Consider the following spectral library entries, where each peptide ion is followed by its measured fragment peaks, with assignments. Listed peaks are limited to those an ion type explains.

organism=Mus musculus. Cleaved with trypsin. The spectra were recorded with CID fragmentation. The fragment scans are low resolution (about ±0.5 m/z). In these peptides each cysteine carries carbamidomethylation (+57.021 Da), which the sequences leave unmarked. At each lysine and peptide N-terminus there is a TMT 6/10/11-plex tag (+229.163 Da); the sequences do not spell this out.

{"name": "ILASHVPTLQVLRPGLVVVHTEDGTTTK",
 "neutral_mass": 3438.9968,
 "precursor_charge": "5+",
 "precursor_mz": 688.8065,
 "masses": [376.5, 426.1, 477.4, 578.4, 596.4, 614.4, 615.4, 736.4, 850.4, 851.5, 864.6],
 "heights": [27, 23, 2, 3, 2, 6, 2, 2, 3, 3, 100],
 "assignment": ["b5 2+ or y1", "b6 2+", "y2", "y3", "b4-H2O", "b4", "b4 isotope", "y5", "b6", "y6", "y22 3+"]}
Assignment confidence: near certain, 99%

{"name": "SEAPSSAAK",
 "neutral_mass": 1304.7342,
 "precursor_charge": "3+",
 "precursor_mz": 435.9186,
 "masses": [303.3, 376.2, 377.2, 385.7, 394.8, 418.0, 421.3, 447.2, 448.2, 465.7, 518.3],
 "heights": [5, 34, 5, 10, 7, 16, 100, 44, 6, 60, 5],
 "assignment": ["y4 2+", "y1", "y1 isotope", "b6-H2O 2+", "b6 2+", "a2", "b7-H2O 2+", "y2", "y2 isotope", "b8 2+", "y3"]}
Assignment confidence: near certain, 99%